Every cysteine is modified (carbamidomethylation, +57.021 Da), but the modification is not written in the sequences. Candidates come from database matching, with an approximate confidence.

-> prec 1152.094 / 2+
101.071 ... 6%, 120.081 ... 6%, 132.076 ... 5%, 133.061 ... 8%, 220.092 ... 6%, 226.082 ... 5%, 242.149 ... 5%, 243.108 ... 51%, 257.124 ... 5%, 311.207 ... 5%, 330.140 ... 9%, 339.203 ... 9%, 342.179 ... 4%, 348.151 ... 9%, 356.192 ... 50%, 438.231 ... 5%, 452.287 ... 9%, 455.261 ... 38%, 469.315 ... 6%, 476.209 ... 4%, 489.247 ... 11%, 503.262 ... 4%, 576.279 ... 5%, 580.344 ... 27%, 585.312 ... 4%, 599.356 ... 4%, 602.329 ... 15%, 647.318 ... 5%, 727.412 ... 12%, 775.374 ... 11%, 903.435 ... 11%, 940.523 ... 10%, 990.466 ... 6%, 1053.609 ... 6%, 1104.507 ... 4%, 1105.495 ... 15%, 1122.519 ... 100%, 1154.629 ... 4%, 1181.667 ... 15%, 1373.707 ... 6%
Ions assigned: 101.071 imm(Q), 120.081 imm(F), 133.061 y1, 220.092 y2, 226.082 b2-NH3, 242.149 QI internal, 243.108 b2, 257.124 QQ internal, 330.140 y3-H2O, 339.203 LQP internal, 342.179 PPF internal, 348.151 y3, 356.192 b3, 438.231 b4-NH3, 452.287 ILQP internal, 455.261 b4, 476.209 y4, 489.247 PPFF internal, 576.279 PPFFS internal, 580.344 PAGILQ internal, 602.329 b5, 647.318 PPFFSA internal, 940.523 b9, 1053.609 b10, 1104.507 y10-H2O, 1105.495 y10-NH3, 1122.519 y10, 1181.667 b11
Peptide: NQIVFPAGILQPPFFSAQQSN 99%
Molecular formula: C107H159N27O30 | Calculated mass: 2302.1746 Da | Share of listed intensity explained: 85% | Backbone bonds with an ion: 11 of 20 | Neutral mass: 2302.173 Da | Order not fixed by the main ion series: N1-Q2, P6-I9, P12-A17

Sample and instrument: The sample originates from Homo sapiens. Experimental condition: material: prostate tissue (FFPE radical prostatectomy); extract: whole cell protein extract, SAX fractionated; method: Super-SILAC spike-in reference, Q Exactive. Method used for fragmentation: HCD.